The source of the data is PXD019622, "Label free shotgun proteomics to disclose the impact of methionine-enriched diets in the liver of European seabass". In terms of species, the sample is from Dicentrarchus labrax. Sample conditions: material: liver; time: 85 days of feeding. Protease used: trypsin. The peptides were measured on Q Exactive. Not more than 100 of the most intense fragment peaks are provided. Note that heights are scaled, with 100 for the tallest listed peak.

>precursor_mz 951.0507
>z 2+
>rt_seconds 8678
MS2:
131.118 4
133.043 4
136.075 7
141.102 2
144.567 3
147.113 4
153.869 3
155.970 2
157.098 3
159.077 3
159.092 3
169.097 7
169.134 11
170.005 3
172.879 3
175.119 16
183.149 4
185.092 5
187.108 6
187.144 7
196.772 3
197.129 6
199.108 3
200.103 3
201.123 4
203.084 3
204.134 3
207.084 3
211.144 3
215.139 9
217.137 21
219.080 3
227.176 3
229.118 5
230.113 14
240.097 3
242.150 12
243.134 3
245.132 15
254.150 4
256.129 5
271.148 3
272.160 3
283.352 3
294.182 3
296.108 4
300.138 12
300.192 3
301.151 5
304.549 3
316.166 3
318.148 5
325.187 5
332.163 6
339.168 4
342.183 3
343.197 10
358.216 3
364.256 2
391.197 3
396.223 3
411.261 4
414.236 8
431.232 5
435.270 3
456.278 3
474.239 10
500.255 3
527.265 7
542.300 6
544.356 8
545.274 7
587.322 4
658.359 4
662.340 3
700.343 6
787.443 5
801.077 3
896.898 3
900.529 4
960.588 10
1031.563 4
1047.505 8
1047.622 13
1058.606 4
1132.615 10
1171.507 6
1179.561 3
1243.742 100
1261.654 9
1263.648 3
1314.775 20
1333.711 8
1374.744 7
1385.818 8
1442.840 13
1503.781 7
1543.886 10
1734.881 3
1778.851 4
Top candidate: LMITGAAPVSPTILTFLR
Posterior probability: 99%
Lower-ranked matches: nothing close
Error: +0.7 ppm | Backbone bonds with an ion: 10 of 17 | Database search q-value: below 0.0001 | Protein: Arachidonate--CoA ligase (acsl1a, A0A8C4E426) | Protein positions: 444-461 | Protein's organism: Dicentrarchus labrax | Observed mass: 1900.087 Da | Order taken from the database: L1-M2, P8-V9, P11-T15, F16-L17
Fragment annotation: y1 = 175.12; internal GAA = 200.10; a2 = 217.14; internal TGA = 230.11; b2 = 245.13; internal ITG-18 = 254.15; internal ITG = 272.16; internal TGAA = 301.15; internal ITGA = 343.20; b3 = 358.22; y3 = 435.27; b6 = 587.32; b7 = 658.36; y8 = 960.59; y9 = 1047.62; y11 = 1243.74; y12 = 1314.78; y13 = 1385.82; y14 = 1442.84; y15 = 1543.89